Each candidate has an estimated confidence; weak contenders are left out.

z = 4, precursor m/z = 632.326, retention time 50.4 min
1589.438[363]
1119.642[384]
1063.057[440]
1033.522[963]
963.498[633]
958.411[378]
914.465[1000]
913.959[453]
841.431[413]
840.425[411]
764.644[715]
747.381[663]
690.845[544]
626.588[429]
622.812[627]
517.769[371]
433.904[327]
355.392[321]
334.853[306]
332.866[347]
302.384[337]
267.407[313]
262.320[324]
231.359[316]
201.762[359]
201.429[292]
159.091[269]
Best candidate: LSGM[+15.9949]PVVFWLDTERPHEVELR (confidence 90%)
PTMs: oxidation on M4
Elemental formula: C114H176N30O33S
Intensity explained: 32%
Bonds covered: 5 of 20
Neutral mass: 2525.275 Da
Residues the ladder does not order: L1-V6, D11-R21
Annotated peaks: Imm-W = 159.091; y11++ = 690.845; y12++ = 747.381; y13++ = 840.425; y14++ = 913.959; y15++ = 963.498; b9 = 1033.522

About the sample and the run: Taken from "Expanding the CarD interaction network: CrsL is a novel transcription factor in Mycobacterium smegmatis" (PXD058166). Taxon: Mycolicibacterium smegmatis. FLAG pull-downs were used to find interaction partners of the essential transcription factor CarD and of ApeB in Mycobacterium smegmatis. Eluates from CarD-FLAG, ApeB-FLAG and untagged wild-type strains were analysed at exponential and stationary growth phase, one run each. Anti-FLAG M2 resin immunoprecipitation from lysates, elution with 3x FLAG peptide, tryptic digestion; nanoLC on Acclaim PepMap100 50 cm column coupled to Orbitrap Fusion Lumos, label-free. Sample details: material: cells; genotype: CarD-FLAG; treatment: anhydrotetracycline induction; dose: 1 ng/mL anhydrotetracycline; time: stationary phase (24 h); medium: Middlebrook 7H9 with 0.2% glycerol and 0.05% Tween 80; extract: anti-FLAG immunoprecipitation eluate. Cleavage enzyme: trypsin. Acquisition details: instrument Orbitrap Fusion Lumos, fragmentation HCD.